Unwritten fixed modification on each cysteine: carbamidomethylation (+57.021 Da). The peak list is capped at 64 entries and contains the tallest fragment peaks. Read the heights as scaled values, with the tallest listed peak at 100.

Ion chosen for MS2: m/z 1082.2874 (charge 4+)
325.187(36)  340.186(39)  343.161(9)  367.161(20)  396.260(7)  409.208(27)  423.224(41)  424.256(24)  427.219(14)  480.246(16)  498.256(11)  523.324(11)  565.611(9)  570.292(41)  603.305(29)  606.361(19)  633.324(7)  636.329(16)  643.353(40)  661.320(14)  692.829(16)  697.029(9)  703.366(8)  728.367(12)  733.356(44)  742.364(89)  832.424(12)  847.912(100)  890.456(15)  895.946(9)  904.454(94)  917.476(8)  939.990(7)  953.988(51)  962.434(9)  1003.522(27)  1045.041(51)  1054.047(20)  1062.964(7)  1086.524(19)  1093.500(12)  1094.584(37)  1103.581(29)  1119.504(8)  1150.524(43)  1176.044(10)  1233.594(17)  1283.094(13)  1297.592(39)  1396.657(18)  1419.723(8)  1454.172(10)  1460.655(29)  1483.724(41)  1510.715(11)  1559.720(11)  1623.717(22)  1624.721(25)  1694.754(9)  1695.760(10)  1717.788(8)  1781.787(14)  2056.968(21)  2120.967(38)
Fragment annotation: y3 +FEK = 423.224; y4 +F = 570.292; y6 +VY = 832.424; y8 +NM[+15.9949] = 1093.500; y9 +G = 1150.524; y10 +F = 1297.592; y11 +Y = 1460.655; y12 +Y = 1623.717; y13 +A = 1694.754; y14 +S = 1781.787; y17 +PEL = 2120.967; b7 = 733.356; b9 +LA = 917.476; b14^2+ = 692.829; b15 +V = 1483.724; b15^2+ = 742.364; b17^2+ +PN = 847.912; b17^3+ = 565.611; b18^2+ +L = 904.454; b18^3+ = 603.305; b19^2+ +V = 953.988; b19^3+ = 636.329; b20^2+ +V = 1003.522; b21^2+ +T = 1054.047; b22^2+ +V = 1103.581; y7-NH3 = 962.434; y9-CH4SO = 1086.524; y10-CH4SO = 1233.594; y11-CH4SO = 1396.657; y12-CH4SO = 1559.720; y14-CH4SO = 1717.788; y17-CH4SO = 2056.968; b15-CH4SO = 1419.723; b18-NH3^2+ = 895.946; b21-H2O^2+ = 1045.041; b22-H2O^2+ = 1094.584; internal-PNL = 325.187; internal-PEL = 340.186; internal-VPNL = 424.256; internal-TVPE = 427.219; internal-PELSA = 498.256; internal-PNLVV = 523.324; internal-PELSAY = 661.320; y12 isotope = 1624.721; y13 isotope = 1695.760
Top hit: KAM[+15.9949]EGTVLAHTDGGVPNLVVTVPELSAYYFGNM[+15.9949]VYFFEK - 99%
Modified residues: oxidation on M3 and oxidation on M33
Intensity explained: 83%
Cleavages seen: 20 of 38
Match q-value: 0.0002
Protein: Glucose-6-phosphate isomerase (pgi, A3DBX9)
Protein's organism: Acetivibrio thermocellus
Measured neutral mass: 4325.120 Da
Residues the ladder does not order: K1-V7, L8-A9, H10-G14, P16-N17, P23-L25, N32-M33, V34-Y35, F37-K39

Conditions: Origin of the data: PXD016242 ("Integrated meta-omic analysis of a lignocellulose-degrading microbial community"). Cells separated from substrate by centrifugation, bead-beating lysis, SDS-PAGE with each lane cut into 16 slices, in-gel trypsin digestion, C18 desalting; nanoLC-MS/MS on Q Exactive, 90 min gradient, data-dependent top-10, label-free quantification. Conditions of this sample: organism: SEM1b microbial consortium (Ruminiclostridium thermocellum, Coprothermobacter proteolyticus, Methanothermobacter thermautotrophicus and others); material: cells from culture; medium: spruce cellulose medium; time: 23 h. The digestion used trypsin. Fragmentation by HCD; spectra measured on Q Exactive.